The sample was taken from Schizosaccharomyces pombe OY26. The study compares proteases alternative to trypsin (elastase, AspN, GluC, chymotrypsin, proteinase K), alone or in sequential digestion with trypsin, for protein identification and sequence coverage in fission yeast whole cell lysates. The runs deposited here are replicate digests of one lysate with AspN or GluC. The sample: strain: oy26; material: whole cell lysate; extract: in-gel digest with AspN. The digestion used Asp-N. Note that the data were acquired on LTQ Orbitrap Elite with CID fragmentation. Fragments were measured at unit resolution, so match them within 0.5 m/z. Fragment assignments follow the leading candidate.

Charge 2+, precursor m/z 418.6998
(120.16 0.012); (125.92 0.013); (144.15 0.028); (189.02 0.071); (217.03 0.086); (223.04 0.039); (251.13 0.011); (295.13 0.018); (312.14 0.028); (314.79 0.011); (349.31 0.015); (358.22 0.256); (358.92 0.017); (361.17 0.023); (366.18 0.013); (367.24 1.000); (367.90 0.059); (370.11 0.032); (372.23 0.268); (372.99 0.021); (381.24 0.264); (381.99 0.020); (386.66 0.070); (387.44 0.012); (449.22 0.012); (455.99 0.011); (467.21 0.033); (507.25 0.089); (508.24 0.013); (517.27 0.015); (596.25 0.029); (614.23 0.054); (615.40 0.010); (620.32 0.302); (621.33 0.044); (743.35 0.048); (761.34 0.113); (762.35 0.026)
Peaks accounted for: {"223.04": "y2", "370.11": "y3", "507.25": "y4", "620.32": "y5", "361.17": "y6 2+", "217.03": "b2", "467.21": "b4", "614.23": "b5", "761.34": "b6", "381.24": "b6 2+", "312.14": "b3-H2O", "449.22": "b4-H2O", "596.25": "b5-H2O", "743.35": "b6-H2O", "372.23": "b6-H2O 2+", "189.02": "a2", "508.24": "y4 iso1", "615.40": "b5 iso1", "621.33": "y5 iso1", "762.35": "b6 iso1"}
Rank 1: DTIHFFG - 99%
PTMs: none; Intensity explained: 50%; Bond coverage: 6 of 6; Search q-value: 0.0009; Observed mass: 835.385 Da; Residues the ladder does not order: none